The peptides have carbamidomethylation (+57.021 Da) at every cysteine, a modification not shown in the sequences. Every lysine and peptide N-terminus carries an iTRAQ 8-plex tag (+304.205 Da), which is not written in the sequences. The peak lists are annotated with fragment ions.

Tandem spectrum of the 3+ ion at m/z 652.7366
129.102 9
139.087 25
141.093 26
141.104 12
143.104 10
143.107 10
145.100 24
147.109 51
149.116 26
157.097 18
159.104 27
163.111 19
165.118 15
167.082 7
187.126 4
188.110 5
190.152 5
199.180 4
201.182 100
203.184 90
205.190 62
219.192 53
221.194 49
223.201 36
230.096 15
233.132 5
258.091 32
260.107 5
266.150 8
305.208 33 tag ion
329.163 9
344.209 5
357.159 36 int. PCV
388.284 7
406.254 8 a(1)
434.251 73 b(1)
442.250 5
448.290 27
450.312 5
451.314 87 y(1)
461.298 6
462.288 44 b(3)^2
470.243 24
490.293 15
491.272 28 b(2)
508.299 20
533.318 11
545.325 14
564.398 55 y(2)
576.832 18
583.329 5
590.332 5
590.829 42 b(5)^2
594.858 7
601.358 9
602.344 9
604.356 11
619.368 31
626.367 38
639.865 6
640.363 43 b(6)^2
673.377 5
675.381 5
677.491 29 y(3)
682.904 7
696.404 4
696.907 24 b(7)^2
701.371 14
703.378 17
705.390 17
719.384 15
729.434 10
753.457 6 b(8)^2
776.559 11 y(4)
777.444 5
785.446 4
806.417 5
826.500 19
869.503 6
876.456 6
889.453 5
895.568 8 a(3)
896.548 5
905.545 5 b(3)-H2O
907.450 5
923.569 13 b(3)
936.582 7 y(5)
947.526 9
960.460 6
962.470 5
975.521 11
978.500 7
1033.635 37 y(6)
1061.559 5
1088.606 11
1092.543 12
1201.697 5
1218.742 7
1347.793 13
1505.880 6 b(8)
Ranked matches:
1) EGKPCVIIK (prob. 0.99)
Modified residues: only the fixed ones; Formula: C67[13C]21H154N21[15N]3O22S; Calculated mass: 1955.2006 Da; Observed mass: 1955.188 Da; Order not shown by the fragments: none

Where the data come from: The sample originates from Capra hircus. Sample details: strain: Anhui white goat; material: ovary; itraq mix: prepubertal and pubertal ovaries. Protease: trypsin. Instrument | Q Exactive HF.